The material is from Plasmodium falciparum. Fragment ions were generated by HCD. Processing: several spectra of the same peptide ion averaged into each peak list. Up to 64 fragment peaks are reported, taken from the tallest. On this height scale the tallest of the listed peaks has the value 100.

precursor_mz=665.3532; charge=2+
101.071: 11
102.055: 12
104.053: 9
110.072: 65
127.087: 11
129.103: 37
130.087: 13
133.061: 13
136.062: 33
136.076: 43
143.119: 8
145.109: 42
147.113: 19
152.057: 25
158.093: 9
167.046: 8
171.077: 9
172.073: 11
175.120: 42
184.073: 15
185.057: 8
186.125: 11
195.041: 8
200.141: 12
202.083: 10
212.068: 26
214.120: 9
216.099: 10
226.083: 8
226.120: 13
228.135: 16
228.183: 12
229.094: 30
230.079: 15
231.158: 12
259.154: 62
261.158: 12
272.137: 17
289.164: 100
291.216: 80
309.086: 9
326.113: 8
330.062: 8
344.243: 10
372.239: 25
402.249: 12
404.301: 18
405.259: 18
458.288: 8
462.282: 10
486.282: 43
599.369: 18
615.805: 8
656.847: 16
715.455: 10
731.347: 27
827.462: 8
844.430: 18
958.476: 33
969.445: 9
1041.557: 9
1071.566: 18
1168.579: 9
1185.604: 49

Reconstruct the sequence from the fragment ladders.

For the precursor at m/z 665.3532 in charge state 2+, the neutral mass is 1328.692 Da.

Start at 19.018 (water plus a proton) and follow the y series from the C-terminus:
y1 175.120: +156.102 = R
y2 289.164: +114.044 = N
y 731.347: +442.183 = residues not identified by this step
y 844.430: +113.083 = L/I
y 958.476: +114.046 = N
y 1071.566: +113.090 = L/I
Subtracting the last y ion from MH+: 258.13 = N with the terminal +144.10

In the b series, reading runs from the N-terminus and begins at a proton (1.007):
b1 259.154: +258.147 = N with the terminal +144.10
b2 372.239: +113.085 = L/I
b3 486.282: +114.043 = N
b4 599.369: +113.087 = L/I
b6 827.462: +228.093 = a gap, perhaps D + L/I, or E + V, or M + P, or N + N
b8 1041.557: +214.095 = a gap, perhaps D + V
Delta mass, final b ion to full peptide (MH+ minus water): 270.13 = a gap, perhaps N + R

These singly charged ions give only part of the sequence: (+144.10)-NLNL<228.093><214.095>NR. Any L could be I.

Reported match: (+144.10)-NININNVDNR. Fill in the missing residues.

228.093 = NN (calculated 228.086)
214.095 = VD (calculated 214.095)
Peptide mass: 1328.692 Da (calculated).

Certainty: almost certain
What each peak is:
145.109,cleaved tag
158.093,y1-NH3
175.120,y1
231.158,a1
259.154,b1
272.137,y2-NH3
289.164,y2
344.243,a2
372.239,b2
458.288,a3
486.282,b3
599.369,b4
656.847,precursor-NH3++
731.347,y6
827.462,b6
844.430,y7
958.476,y8
1041.557,b8
1071.566,y9